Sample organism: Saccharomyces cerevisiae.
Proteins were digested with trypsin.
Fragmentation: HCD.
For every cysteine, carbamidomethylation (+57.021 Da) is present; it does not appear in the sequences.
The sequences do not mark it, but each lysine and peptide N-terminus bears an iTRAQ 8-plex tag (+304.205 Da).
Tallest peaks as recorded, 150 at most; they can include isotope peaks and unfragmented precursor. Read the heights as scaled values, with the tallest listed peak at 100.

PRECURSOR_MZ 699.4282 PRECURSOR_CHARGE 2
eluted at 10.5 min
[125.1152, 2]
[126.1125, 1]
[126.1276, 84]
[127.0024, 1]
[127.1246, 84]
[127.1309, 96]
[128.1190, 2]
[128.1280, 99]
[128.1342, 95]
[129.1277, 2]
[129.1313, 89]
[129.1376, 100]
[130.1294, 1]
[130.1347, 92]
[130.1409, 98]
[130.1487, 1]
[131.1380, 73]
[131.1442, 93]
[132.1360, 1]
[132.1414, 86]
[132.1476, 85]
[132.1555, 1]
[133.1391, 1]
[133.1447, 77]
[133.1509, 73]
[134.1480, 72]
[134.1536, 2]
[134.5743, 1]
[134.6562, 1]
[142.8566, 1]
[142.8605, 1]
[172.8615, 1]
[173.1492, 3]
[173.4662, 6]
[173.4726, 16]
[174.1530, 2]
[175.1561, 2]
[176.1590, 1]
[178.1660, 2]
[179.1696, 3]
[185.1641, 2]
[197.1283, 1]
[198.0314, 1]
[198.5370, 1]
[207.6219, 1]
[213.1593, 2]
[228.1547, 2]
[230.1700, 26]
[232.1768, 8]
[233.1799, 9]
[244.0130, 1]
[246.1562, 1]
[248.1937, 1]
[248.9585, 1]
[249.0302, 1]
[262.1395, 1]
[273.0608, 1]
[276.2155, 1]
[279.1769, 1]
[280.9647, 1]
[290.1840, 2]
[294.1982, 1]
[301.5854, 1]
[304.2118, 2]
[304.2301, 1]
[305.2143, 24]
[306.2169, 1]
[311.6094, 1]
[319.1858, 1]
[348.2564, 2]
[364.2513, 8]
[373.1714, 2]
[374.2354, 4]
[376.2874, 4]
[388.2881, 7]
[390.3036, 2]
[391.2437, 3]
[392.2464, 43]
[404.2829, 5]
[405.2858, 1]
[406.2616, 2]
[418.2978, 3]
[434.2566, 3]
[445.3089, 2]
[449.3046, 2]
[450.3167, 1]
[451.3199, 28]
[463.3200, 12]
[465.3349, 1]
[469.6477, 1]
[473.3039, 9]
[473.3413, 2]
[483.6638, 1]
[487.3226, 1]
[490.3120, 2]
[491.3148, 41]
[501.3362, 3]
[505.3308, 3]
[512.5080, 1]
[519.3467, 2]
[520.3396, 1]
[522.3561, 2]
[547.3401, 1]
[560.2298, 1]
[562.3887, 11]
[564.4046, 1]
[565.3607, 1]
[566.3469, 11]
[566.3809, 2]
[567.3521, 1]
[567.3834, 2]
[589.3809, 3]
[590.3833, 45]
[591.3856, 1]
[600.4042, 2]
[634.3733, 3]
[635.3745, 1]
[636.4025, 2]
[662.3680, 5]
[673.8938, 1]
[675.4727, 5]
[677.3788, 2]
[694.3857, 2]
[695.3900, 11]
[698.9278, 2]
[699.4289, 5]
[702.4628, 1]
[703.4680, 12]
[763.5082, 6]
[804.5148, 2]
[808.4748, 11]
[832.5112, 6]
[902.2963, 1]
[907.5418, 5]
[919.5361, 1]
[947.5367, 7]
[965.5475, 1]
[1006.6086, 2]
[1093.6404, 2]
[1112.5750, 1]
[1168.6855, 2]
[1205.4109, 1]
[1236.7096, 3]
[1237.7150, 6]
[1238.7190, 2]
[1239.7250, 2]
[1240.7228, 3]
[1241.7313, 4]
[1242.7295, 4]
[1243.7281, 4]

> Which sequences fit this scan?
SVVIEDK (confidence 0.99)

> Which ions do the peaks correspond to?
590.38 -> b3, 392.25 -> b1, 491.31 -> b2, 451.32 -> y1, 305.21 -> whole tag, 463.32 -> a2, 703.47 -> b4, 808.47 -> y4, 695.39 -> y3, 566.35 -> y2, 562.39 -> a3, 473.30 -> b2-H2O, 364.25 -> a1, 947.54 -> b6, 832.51 -> b5, 699.43 -> precursor++, 907.54 -> y5, 675.47 -> a4, 804.51 -> a5, 677.38 -> y3-H2O, 1006.61 -> y6, 591.39 -> b3 iso1, 919.54 -> a6, 306.22 -> whole tag iso1, 567.35 -> y2 iso1

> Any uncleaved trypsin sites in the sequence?
No missed sites.

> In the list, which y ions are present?
y1, y2, y3, y4, y5 and y6.

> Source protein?
Catabolic L-serine/threonine dehydratase (CHA1, P25379), residues 257 to 263.

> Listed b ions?
b1, b2, b3, b4, b5 and b6.